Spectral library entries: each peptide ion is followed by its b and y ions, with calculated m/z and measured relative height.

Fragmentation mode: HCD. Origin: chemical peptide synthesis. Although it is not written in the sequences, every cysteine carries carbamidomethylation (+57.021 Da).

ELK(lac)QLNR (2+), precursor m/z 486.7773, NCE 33
ion at 175.119, 83 [y1]
ion at 243.134, 4 [b2]
ion at 289.162, 33 [y2]
ion at 365.714, 13 [y5 2+]
ion at 402.246, 49 [y3]
ion at 530.305, 100 [y4]
ion at 730.421, 59 [y5]
ion at 843.505, 3 [y6]

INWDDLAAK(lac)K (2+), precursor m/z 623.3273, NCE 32
ion at 147.113, 47 [y1]
ion at 228.134, 100 [b2]
ion at 347.229, 56 [y2]
ion at 414.214, 18 [b3]
ion at 416.724, 3 [y7 2+]
ion at 418.266, 35 [y3]
ion at 489.303, 53 [y4]
ion at 529.241, 26 [b4]
ion at 566.785, 7 [y9 2+]
ion at 602.387, 43 [y5]
ion at 644.267, 14 [b5]
ion at 717.414, 40 [y6]
ion at 832.441, 100 [y7]
ion at 899.426, 3 [b8]
ion at 1018.520, 63 [y8]
ion at 1099.542, 4 [b9]
ion at 1132.563, 18 [y9]

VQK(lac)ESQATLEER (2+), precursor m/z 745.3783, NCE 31
ion at 175.119, 93 [y1]
ion at 228.134, 79 [b2]
ion at 304.162, 29 [y2]
ion at 428.250, 34 [b3]
ion at 433.204, 25 [y3]
ion at 467.235, 1 [y8 2+]
ion at 531.757, 6 [y9 2+]
ion at 546.288, 14 [y4]
ion at 631.815, 6 [y10 2+]
ion at 644.325, 15 [b5]
ion at 647.336, 35 [y5]
ion at 718.373, 29 [y6]
ion at 772.384, 12 [b6]
ion at 843.421, 6 [b7]
ion at 846.432, 18 [y7]
ion at 933.464, 60 [y8]
ion at 1062.506, 100 [y9]
ion at 1262.622, 81 [y10]
ion at 1390.681, 3 [y11]

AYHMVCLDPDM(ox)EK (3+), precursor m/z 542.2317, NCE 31
ion at 147.113, 43 [y1]
ion at 212.099, 5 [y3 2+]
ion at 276.155, 17 [y2]
ion at 301.641, 3 [b5 2+]
ion at 318.139, 70 [y5 2+]
ion at 372.167, 66 [b3]
ion at 423.191, 24 [y3]
ion at 495.712, 4 [b8 2+]
ion at 503.207, 41 [b4]
ion at 538.218, 30 [y4]
ion at 602.276, 51 [b5]
ion at 635.271, 100 [y5]
ion at 750.297, 27 [y6]
ion at 863.382, 3 [y7]

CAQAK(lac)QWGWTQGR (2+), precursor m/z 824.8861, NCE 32
ion at 175.119, 100 [y1]
ion at 232.140, 11 [y2]
ion at 360.134, 1 [b3]
ion at 360.199, 9 [y3]
ion at 461.247, 16 [y4]
ion at 594.766, 2 [b9 2+]
ion at 631.287, 1 [b5]
ion at 645.323, 1 [y10 2+]
ion at 647.326, 3 [y5]
ion at 704.347, 23 [y6]
ion at 709.320, 2 [b11 2+]
ion at 890.427, 21 [y7]
ion at 1018.485, 6 [y8]
ion at 1218.601, 5 [y9]
ion at 1289.639, 4 [y10]

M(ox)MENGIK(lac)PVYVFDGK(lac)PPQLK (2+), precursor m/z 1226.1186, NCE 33
ion at 147.113, 2 [y1]
ion at 279.083, 8 [b2]
ion at 408.126, 9 [b3]
ion at 485.308, 8 [y4]
ion at 522.169, 3 [b4]
ion at 579.190, 10 [b5]
ion at 582.361, 100 [y5]
ion at 692.274, 3 [b6]
ion at 782.477, 3 [y6]
ion at 839.499, 13 [y7]
ion at 954.525, 3 [y8]
ion at 1101.594, 9 [y9]
ion at 1200.662, 4 [y10]
ion at 1363.726, 6 [y11]
ion at 1559.847, 19 [y13]
ion at 1759.963, 5 [y14]

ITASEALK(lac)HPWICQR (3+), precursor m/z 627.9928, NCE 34
ion at 175.119, 47 [y1]
ion at 215.139, 100 [b2]
ion at 286.176, 3 [b3]
ion at 303.178, 13 [y2]
ion at 373.208, 11 [b4]
ion at 502.251, 3 [b5]
ion at 573.288, 8 [b6]
ion at 690.864, 9 [y10 2+]
ion at 710.385, 18 [b12 2+]
ion at 854.430, 11 [b14 2+]
ion at 1306.679, 7 [b11]

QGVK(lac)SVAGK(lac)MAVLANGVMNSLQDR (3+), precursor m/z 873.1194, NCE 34
ion at 175.119, 100 [y1]
ion at 186.087, 32 [b2]
ion at 285.156, 20 [b3]
ion at 290.146, 23 [y2]
ion at 400.219, 18 [b8 2+]
ion at 418.204, 13 [y3]
ion at 485.272, 12 [b4]
ion at 500.277, 69 [b9 2+]
ion at 565.797, 24 [b10 2+]
ion at 572.304, 11 [b5]
ion at 601.316, 18 [b11 2+]
ion at 618.321, 21 [y5]
ion at 671.372, 35 [b6]
ion at 732.363, 36 [y6]
ion at 742.409, 10 [b7]
ion at 744.385, 10 [y14 2+]
ion at 799.431, 10 [b8]
ion at 828.443, 15 [b16 2+]
ion at 863.404, 48 [y7]
ion at 999.547, 42 [b9]
ion at 1133.537, 37 [y10]
ion at 1201.625, 20 [b11]
ion at 1204.574, 57 [y11]
ion at 1317.658, 27 [y12]
ion at 1416.726, 12 [y13]
ion at 1487.763, 12 [y14]

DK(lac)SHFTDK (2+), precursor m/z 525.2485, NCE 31
ion at 147.113, 67 [y1]
ion at 262.140, 36 [y2]
ion at 316.150, 41 [b2]
ion at 324.161, 6 [y5 2+]
ion at 363.187, 32 [y3]
ion at 367.677, 9 [y6 2+]
ion at 394.682, 1 [b6 2+]
ion at 403.182, 21 [b3]
ion at 452.196, 3 [b7 2+]
ion at 467.735, 41 [y7 2+]
ion at 510.256, 39 [y4]
ion at 540.241, 18 [b4]
ion at 647.315, 28 [y5]
ion at 687.310, 19 [b5]
ion at 734.347, 100 [y6]
ion at 788.357, 12 [b6]
ion at 903.384, 28 [b7]
ion at 934.463, 1 [y7]

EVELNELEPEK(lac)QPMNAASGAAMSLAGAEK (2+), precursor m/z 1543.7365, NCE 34
ion at 229.118, 20 [b2]
ion at 358.161, 48 [b3]
ion at 404.214, 46 [y4]
ion at 475.251, 41 [y5]
ion at 585.288, 32 [b5]
ion at 588.335, 24 [y6]
ion at 675.367, 43 [y7]
ion at 714.330, 25 [b6]
ion at 806.408, 20 [y8]
ion at 1005.503, 26 [y11]
ion at 1092.535, 47 [y12]
ion at 1163.573, 33 [y13]
ion at 1576.746, 100 [y17]

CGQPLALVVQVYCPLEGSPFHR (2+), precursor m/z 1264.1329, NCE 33
ion at 175.119, 59 [y1]
ion at 218.059, 21 [b2]
ion at 346.118, 97 [b3]
ion at 556.299, 29 [y4]
ion at 627.292, 34 [b6]
ion at 700.353, 38 [y6]
ion at 740.376, 30 [b7]
ion at 839.444, 23 [b8]
ion at 1039.532, 73 [y9]
ion at 1199.563, 56 [y10]
ion at 1362.626, 100 [y11]
ion at 1461.694, 41 [y12]
ion at 1589.753, 35 [y13]
ion at 1688.821, 57 [y14]

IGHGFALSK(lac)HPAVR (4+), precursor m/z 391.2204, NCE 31
ion at 154.589, 1 [b3 2+]
ion at 171.113, 3 [b2]
ion at 175.119, 14 [y1]
ion at 221.642, 17 [y4 2+]
ion at 260.489, 1 [y6 3+]
ion at 274.187, 5 [y2]
ion at 289.500, 3 [y7 3+]
ion at 290.172, 26 [y5 2+]
ion at 292.153, 1 [b6 2+]
ion at 308.172, 4 [b3]
ion at 327.194, 3 [y8 3+]
ion at 345.224, 15 [y3]
ion at 365.193, 5 [b4]
ion at 390.230, 12 [y6 2+]
ion at 433.746, 66 [y7 2+]
ion at 442.277, 100 [y4]
ion at 463.254, 2 [b13 3+]
ion at 464.590, 6 [y12 3+]
ion at 483.597, 18 [y13 3+]
ion at 490.288, 25 [y8 2+]
ion at 512.262, 10 [b5]
ion at 525.806, 16 [y9 2+]
ion at 579.336, 38 [y5]
ion at 583.299, 36 [b6]
ion at 599.341, 5 [y10 2+]
ion at 609.325, 2 [b11 2+]
ion at 627.851, 16 [y11 2+]
ion at 694.378, 1 [b13 2+]
ion at 696.381, 3 [y12 2+]
ion at 696.383, 3 [b7]
ion at 779.452, 2 [y6]
ion at 783.415, 1 [b8]
ion at 866.484, 8 [y7]
ion at 983.531, 1 [b9]
ion at 1050.605, 1 [y9]